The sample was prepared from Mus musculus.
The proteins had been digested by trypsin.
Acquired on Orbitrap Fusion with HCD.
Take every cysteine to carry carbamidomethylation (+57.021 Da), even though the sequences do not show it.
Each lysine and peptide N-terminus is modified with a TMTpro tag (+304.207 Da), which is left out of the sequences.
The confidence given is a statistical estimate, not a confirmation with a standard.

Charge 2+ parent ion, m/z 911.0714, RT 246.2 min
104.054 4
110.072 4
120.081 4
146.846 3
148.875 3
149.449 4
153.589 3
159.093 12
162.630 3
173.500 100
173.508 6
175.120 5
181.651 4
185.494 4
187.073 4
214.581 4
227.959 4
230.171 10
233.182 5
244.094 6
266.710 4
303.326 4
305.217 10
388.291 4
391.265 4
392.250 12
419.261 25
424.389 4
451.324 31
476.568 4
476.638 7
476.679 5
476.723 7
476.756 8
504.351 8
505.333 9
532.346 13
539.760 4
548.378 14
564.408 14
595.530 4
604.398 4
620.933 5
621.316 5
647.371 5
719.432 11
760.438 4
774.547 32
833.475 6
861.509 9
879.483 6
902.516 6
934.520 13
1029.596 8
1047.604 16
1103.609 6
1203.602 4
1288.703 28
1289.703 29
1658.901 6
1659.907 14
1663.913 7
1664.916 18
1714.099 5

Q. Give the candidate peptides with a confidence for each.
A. {"SLVDNTLPLLK": "99%"}

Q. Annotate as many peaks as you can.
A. 305.217 whole tag | 392.250 b1 | 451.324 y1 | 505.333 b2 | 564.408 y2 | 604.398 b3 | 719.432 b4 | 774.547 y4 | 833.475 b5 | 934.520 b6 | 1029.596 b7-H2O | 1047.604 b7

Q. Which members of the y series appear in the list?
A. y1, y2 and y4.

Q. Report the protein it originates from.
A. E3 ubiquitin-protein ligase RNF213 (Rnf213, E9Q555), residues 4367 to 4377 (shared; other genes: 1).